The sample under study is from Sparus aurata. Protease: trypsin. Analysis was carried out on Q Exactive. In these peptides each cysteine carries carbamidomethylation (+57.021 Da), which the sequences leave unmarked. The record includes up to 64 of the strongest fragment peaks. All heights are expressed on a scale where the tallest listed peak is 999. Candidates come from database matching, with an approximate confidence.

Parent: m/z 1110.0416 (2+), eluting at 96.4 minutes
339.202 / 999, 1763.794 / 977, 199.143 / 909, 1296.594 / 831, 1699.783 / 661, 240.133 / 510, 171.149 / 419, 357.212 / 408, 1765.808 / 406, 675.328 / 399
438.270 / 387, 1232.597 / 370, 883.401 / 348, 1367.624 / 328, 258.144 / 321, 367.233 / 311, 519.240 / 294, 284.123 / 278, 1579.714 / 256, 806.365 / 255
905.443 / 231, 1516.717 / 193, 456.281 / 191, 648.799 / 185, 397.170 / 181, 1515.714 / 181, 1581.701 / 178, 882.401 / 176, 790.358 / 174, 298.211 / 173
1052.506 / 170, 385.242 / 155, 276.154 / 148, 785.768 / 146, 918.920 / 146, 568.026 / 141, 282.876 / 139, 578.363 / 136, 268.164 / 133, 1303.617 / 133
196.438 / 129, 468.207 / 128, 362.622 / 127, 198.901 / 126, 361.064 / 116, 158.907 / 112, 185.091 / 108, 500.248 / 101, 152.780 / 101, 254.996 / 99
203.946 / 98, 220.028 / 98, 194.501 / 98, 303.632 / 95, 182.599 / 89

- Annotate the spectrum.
    276.15 y2
  519.24 y4
  675.33 y6
  806.37 y7
  905.44 y8
  1052.51 y9
  1296.59 y11
  648.80 y11++
  1367.62 y12
  1579.71 y14
  790.36 y14++
  1763.79 y16
  882.40 y16++
  199.14 b2
  298.21 b3
  385.24 b4
  456.28 b5
  258.14 y2-H2O
  1232.60 y11-CH4SO
  1515.71 y14-CH4SO
  367.23 b4-H2O
  438.27 b5-H2O
  171.15 a2
  185.09 int PS
  284.12 int PDA
  357.21 int VVSA
  397.17 int PSPD
  468.21 int PSPDA
  1516.72 y14-CH4SO M+1

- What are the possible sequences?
  VVVSAPSPDAPM[+15.9949]FVMGVNEEK
How sure: 0.99

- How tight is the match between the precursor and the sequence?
  Calculation gives m/z 1110.0398, hence an error of +1.6 ppm.